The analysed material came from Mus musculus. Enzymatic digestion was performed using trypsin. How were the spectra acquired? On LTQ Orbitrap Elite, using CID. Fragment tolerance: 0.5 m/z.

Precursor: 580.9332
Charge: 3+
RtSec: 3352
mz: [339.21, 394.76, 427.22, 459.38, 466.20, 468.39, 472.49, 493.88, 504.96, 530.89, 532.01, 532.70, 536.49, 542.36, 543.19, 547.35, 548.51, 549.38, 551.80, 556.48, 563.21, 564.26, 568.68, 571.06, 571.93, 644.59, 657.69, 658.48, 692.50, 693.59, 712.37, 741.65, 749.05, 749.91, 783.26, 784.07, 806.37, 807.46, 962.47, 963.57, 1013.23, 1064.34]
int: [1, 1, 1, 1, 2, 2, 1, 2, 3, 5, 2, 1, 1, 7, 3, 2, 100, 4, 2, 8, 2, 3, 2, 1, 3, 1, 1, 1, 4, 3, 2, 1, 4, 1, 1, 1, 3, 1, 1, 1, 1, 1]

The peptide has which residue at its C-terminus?
Lysine, i.e. K.

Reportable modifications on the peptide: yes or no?
Yes, phosphorylation on S11.

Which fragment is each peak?
| m/z | ion |
|---|---|
| 548.51 | prec-H3PO4+++ |
| 749.05 | b12-H3PO4++ |
| 692.50 | b11-H3PO4++ |
| 504.96 | y11+++ |
| 564.26 | y4+ |

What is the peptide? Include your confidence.
#1 LDREYEEEIHS[Phospho]LK [firm, 99%]